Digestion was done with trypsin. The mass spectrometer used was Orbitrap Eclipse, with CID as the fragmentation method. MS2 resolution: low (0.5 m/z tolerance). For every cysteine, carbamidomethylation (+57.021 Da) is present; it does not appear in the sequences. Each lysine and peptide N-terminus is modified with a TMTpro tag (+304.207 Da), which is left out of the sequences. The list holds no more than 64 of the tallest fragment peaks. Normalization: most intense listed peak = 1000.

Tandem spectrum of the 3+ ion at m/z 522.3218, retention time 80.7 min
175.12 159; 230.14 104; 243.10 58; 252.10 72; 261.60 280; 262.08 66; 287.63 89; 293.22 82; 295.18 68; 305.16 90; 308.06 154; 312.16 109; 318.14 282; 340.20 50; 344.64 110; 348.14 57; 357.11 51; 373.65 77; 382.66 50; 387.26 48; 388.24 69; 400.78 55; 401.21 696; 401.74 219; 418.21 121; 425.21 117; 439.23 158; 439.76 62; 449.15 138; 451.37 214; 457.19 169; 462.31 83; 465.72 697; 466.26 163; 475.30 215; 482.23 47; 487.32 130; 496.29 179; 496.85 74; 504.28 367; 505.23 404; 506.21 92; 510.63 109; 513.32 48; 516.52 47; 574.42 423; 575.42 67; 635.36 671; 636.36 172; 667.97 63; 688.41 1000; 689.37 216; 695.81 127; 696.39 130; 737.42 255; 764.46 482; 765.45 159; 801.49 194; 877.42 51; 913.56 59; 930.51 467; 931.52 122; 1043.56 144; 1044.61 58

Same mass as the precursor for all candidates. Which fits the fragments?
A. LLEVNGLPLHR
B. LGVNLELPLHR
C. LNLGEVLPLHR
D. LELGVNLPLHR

The answer is B. The counts of b and y ions that match are 11 for A, 19 for B, 11 for C and 11 for D.

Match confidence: firm, 99%
Interpreted peaks: 175.12 is y1 +R | 312.16 is y2 +H | 425.21 is y3 +L | 261.60 is y4(2+) +P | 635.36 is y5 +L | 318.14 is y5(2+) | 764.46 is y6 +E | 382.66 is y6(2+) | 877.42 is y7 +L | 439.23 is y7(2+) | 293.22 is y7(3+) | 496.29 is y8(2+) +N | 418.21 is b1 +L | 475.30 is b2 +G | 688.41 is b4 +VN | 801.49 is b5 +L | 401.21 is b5(2+) | 930.51 is b6 +E | 465.72 is b6(2+) | 1043.56 is b7 +L | 696.39 is b10(2+) +PLH | 295.18 is y2-17 | 504.28 is y4-18 | 505.23 is y4-17 | 373.65 is y6-18(2+) | 487.32 is y8-18(2+) | 913.56 is b6-17 | 513.32 is b7-18(2+) | 574.42 is y10(2+) or b3 | 516.52 is precursor-18(3+) | 506.21 is y4-17 M+1 | 636.36 is y5 M+1 | 689.37 is b4 M+1 | 765.45 is y6 M+1 | 931.52 is b6 M+1 | 1044.61 is b7 M+1